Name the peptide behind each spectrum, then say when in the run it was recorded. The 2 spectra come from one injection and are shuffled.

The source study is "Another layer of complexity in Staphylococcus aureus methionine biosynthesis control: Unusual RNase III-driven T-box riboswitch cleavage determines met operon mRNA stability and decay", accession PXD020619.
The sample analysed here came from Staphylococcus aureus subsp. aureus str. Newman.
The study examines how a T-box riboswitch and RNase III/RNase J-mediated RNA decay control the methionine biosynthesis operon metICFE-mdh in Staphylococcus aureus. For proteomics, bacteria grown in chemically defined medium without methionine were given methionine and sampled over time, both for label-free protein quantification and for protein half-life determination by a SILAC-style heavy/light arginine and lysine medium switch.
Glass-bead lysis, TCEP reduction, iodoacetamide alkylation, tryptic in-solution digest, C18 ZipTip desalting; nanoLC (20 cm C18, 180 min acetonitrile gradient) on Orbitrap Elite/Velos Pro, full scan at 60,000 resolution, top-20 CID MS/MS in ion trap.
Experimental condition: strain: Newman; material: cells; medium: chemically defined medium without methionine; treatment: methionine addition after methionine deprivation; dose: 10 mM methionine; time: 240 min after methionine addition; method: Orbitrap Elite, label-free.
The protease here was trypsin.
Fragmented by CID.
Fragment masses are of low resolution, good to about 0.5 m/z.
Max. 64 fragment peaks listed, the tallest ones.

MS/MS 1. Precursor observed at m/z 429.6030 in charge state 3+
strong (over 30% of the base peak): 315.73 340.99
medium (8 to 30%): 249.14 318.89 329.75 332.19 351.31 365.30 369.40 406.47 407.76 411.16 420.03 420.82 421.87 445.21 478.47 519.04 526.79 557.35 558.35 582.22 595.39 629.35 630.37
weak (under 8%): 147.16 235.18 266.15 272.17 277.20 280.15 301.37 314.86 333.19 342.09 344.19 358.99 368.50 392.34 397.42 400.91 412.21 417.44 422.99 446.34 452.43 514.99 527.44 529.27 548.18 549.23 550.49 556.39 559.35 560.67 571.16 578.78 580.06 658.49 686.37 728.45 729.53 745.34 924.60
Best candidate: PHKPVVAILGGAK
Posterior probability: 99%
Also possible: none in contention
Peaks accounted for: 147.16: y1, 332.19: y4, 445.21: y5, 558.35: y6, 629.35: y7, 728.45: y8, 924.60: y10, 595.39: y12²⁺, 235.18: b2, 658.49: b6, 329.75: b6²⁺, 421.87: b8²⁺, 478.47: b9²⁺, 446.34: y5 isotope, 630.37: y7 isotope
Retention time: 26.9 min

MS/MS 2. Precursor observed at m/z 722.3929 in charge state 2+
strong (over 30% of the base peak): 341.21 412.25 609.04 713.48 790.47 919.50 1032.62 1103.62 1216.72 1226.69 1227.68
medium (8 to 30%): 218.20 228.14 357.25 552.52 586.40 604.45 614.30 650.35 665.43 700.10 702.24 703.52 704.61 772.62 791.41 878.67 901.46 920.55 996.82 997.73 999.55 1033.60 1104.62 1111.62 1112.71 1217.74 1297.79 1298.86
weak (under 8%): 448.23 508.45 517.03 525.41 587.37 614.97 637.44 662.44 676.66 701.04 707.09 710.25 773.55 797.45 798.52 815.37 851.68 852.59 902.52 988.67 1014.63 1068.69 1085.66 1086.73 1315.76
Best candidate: [Carbamidomethyl]-GLLAIESVRDDAK
Posterior probability: 85%
Also possible: anything else (prob. 15%)
Peaks accounted for: 218.20: y2, 448.23: y4, 604.45: y5, 703.52: y6, 790.47: y7, 919.50: y8, 1032.62: y9, 517.03: y9²⁺, 1103.62: y10, 552.52: y10²⁺, 1216.72: y11, 609.04: y11²⁺, 665.43: y12²⁺, 228.14: b2, 341.21: b3, 412.25: b4, 525.41: b5, 1111.62: b10, 1226.69: b11, 1297.79: b12, 586.40: y5-H2O, 901.46: y8-H2O, 1014.63: y9-H2O, 1085.66: y10-H2O, 637.44: b6-NH3, 713.48: prec-H2O²⁺, 791.41: y7 isotope, 920.55: y8 isotope, 1033.60: y9 isotope, 1104.62: y10 isotope, 1112.71: b10 isotope, 1217.74: y11 isotope, 1227.68: b11 isotope, 1298.86: b12 isotope
Retention time: 67.4 min